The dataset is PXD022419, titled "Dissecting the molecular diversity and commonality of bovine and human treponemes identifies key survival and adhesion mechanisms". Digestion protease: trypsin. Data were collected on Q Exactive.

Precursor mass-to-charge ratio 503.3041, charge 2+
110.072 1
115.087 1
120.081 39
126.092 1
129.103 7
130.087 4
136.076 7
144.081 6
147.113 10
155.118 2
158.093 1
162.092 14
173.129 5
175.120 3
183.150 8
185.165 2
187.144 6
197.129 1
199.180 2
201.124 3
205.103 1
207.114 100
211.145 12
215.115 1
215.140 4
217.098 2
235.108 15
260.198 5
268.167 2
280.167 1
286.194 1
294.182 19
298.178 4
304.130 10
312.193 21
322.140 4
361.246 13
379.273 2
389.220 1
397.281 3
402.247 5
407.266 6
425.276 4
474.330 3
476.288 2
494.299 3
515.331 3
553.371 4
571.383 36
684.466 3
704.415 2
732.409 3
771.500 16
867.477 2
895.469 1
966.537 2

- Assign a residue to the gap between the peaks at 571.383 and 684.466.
  The gap equals 113.083 and corresponds to leucine or isoleucine (L/I), which has a residue mass of 113.084.

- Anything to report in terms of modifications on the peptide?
  Modifications to report: none.

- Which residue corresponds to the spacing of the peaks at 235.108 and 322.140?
  A gap of 87.032 fits serine (S), residue mass 87.032.

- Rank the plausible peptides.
  SFSLPLTIK [very high, 99%]

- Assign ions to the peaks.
  120.081: imm(F) | 129.103: y1-H2O | 130.087: y1-NH3 | 147.113: y1 | 173.129: int. SL-CO | 183.150: int. LP-CO | 187.144: int. LT-CO | 197.129: int. LT-H2O | 201.124: int. SL | 207.114: a2 | 211.145: int. LP | 215.140: int. LT | 217.098: b2-H2O | 235.108: b2 | 260.198: y2 | 280.167: int. SLP-H2O | 286.194: y5^2 | 294.182: int. PLT-H2O | 298.178: int. SLP | 304.130: b3-H2O | 312.193: int. PLT | 322.140: b3 | 361.246: y3 | 425.276: int. LPLT | 474.330: y4 | 494.299: p-H2O^2 | 553.371: y5-H2O | 571.383: y5 | 684.466: y6 | 771.500: y7

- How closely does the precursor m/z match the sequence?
  Error in ppm: +3.0 (calculated m/z 503.3026).

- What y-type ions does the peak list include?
  y1, y2, y3, y4, y5, y6 and y7.

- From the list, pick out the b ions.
  b2 and b3.